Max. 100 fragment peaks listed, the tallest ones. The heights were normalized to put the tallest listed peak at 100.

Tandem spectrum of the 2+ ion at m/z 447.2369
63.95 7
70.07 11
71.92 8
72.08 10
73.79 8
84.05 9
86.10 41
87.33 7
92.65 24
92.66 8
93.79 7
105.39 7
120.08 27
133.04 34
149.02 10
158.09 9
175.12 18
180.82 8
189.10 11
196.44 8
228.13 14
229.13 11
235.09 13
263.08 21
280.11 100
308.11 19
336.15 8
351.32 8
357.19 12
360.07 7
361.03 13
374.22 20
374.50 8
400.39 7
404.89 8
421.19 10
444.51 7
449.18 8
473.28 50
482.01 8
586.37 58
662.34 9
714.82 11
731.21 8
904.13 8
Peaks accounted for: 175.12 (y1+) | 374.22 (y3+) | 473.28 (y4+) | 586.37 (y5+) | 308.11 (b2+) | 421.19 (b3+) | 158.09 (y1-NH3+) | 229.13 (y2-NH3+) | 357.19 (y3-NH3+) | 133.04 (a1+) | 280.11 (a2+) | 228.13 (internal VQ) | 72.08 (immonium V) | 84.05 (immonium Q-NH3) | 86.10 (immonium L/I) | 120.08 (immonium F)
Hits:
1) C(+57.02)FIVQAR	confident
Formula: C39H64N12O10S | Calculated mass: 892.4589 Da | Mass error: +0.4 ppm | Share of listed intensity explained: 62% | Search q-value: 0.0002 | Precursor neutral mass: 892.459 Da | Order taken from the database: C1-F2, Q5-A6

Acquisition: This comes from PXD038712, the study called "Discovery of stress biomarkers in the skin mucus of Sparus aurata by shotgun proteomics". Species: Sparus aurata. Conditions of this sample: material: skin mucus; treatment: hypoxia. enzyme=trypsin. Acquisition instrument: Q Exactive.